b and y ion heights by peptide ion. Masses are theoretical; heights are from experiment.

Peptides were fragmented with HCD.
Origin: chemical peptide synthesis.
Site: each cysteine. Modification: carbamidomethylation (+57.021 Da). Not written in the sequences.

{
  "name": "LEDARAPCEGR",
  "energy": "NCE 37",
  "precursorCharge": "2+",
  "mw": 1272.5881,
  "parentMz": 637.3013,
  "peaks": [[175.119,13,"y1+"],[232.140,26,"y2+"],[243.134,10,"b2+"],[309.637,4,"y5++"],[358.161,6,"b3+"],[423.206,3,"y7++"],[458.725,100,"y8++"],[516.238,16,"y9++"],[585.299,9,"b5+"],[618.266,29,"y5+"],[656.336,4,"b6+"],[689.304,19,"y6+"],[1042.462,9,"b9+"]]
}

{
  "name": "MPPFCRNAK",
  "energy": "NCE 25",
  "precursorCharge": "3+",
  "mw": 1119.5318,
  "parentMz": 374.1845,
  "peaks": [[147.113,6,"y1+"],[229.101,3,"b2+"],[398.200,6,"y6++"],[446.727,90,"y7++"],[495.253,100,"y8++"],[648.325,6,"y5+"],[795.393,8,"y6+"],[892.446,9,"y7+"]]
}

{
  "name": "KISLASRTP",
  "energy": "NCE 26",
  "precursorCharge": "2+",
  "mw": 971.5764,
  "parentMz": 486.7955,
  "peaks": [[116.071,3,"y1+"],[217.118,2,"y2+"],[242.186,15,"b2+"],[329.218,3,"b3+"],[378.740,1,"b7++"],[429.264,9,"b8++"],[442.302,3,"b4+"],[460.251,8,"y4+"],[513.340,3,"b5+"],[531.289,18,"y5+"],[644.373,10,"y6+"],[731.405,100,"y7+"],[756.473,1,"b7+"],[844.489,34,"y8+"],[857.520,2,"b8+"]]
}